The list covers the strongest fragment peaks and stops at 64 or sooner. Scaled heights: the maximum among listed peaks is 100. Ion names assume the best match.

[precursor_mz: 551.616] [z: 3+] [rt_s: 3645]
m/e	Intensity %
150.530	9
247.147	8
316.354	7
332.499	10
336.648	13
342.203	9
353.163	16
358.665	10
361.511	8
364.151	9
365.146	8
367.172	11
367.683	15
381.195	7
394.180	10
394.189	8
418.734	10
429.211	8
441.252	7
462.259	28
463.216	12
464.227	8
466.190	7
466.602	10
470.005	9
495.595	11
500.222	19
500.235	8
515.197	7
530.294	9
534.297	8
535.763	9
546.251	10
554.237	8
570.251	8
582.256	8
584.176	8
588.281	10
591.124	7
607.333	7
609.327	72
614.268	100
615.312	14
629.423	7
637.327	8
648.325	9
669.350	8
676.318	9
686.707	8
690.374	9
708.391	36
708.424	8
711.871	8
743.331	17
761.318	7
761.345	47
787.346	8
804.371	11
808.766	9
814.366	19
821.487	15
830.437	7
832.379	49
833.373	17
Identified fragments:
mz,ion
614.268,b(5)
609.327,y(5)
832.379,b(7)
761.345,b(6)
708.391,y(6)
462.259,y(4)
814.366,b(7)-H2O
500.222,b(4)
743.331,b(6)-H2O
353.163,b(3)
821.487,y(7)
546.251,internal HFNF
364.151,internal FTD
690.374,y(6)-H2O
247.147,internal VF
464.227,b(8)-H2O^2+
Peptide matches:
  [+57.0215]-GTHFNFAIVFTDVK	likely, 70%
  GTH[+57.0215]FNFAIVFTDVK	long shot, 5%

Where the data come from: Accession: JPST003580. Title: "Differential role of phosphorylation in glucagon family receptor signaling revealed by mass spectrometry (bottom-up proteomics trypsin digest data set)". The sample derives from Homo sapiens. The peptides result from digestion with trypsin.